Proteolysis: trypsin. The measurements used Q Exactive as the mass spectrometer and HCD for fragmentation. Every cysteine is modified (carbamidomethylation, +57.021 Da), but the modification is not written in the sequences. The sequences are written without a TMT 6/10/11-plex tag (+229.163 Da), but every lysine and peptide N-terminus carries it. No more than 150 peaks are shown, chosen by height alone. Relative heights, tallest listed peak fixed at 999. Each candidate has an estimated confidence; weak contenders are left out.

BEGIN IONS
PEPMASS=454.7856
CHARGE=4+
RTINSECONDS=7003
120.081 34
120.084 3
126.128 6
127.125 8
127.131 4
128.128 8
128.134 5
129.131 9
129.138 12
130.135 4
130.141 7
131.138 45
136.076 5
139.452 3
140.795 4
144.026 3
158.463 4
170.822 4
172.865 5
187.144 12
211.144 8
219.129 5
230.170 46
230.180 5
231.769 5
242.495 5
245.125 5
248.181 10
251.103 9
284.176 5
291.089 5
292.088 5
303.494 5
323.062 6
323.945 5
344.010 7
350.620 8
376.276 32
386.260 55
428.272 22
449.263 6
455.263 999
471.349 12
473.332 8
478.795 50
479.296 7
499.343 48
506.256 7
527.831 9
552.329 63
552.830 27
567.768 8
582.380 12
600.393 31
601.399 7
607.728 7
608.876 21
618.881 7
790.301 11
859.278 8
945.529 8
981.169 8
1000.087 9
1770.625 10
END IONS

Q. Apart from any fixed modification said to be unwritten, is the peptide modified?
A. Negative.

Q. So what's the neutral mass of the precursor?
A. 1815.113 Da [(m/z − 1.00728) × 4].

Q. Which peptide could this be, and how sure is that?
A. VGITLFTVSHRK
Reliability: secure, 99%

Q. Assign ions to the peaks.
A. F immonium 120.081; reporter ion 126.128; reporter ion 127.125; reporter ion 127.131; reporter ion 128.128; reporter ion 128.134; reporter ion 129.131; reporter ion 129.138; reporter ion 130.135; reporter ion 130.141; reporter ion 131.138; tag ion 230.170; y1 376.276; b2 386.260; y5²⁺ 428.272; a3 471.349; y6²⁺ 478.795; y6²⁺ isotope 479.296; b3 499.343; y7²⁺ 552.329; y7²⁺ isotope 552.830; b4-H2O 582.380; b4 600.393; b4 isotope 601.399; y8²⁺ 608.876

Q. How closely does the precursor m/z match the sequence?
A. The m/z should be 454.7857 in theory, so the error is -0.2 ppm.